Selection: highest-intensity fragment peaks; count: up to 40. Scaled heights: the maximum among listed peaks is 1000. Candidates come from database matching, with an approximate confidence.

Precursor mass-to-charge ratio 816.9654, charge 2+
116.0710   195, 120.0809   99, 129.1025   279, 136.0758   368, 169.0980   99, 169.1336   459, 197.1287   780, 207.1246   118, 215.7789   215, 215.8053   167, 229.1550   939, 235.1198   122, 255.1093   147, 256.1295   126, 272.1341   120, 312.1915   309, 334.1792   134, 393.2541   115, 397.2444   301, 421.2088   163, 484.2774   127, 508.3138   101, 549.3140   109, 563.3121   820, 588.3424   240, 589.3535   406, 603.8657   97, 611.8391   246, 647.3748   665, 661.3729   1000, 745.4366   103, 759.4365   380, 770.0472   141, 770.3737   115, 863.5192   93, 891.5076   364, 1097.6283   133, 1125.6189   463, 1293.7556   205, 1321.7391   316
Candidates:
* DRPVPVQVPHPVPVP | fairly confident, 90%
Calculated mass: 1631.9148 Da
Mass error: +0.9 ppm
Explained intensity: 47%
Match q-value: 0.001
Protein match: Uncharacterized protein (HERILL_LOCUS8684, A0A7R8URU7)
Observed mass: 1631.916 Da
Ions assigned: 661.3729 [b12++], 563.3121 [b10++], 197.1287 [y2-H2O], 1125.6189 [b10], 759.4365 [b14++], 891.5076 [b8], 1321.7391 [b12], 312.1915 [y3], 611.8391 [b11++], 116.0710 [y1], 255.1093 [b2-NH3], 1097.6283 [a10], 272.1341 [b2], 508.3138 [y5]

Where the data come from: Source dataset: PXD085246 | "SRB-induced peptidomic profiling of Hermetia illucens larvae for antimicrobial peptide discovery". The sample was prepared from Hermetia illucens. The peptides went into the measurement without being digested by a protease. Acquired on Q Exactive HF-X with HCD.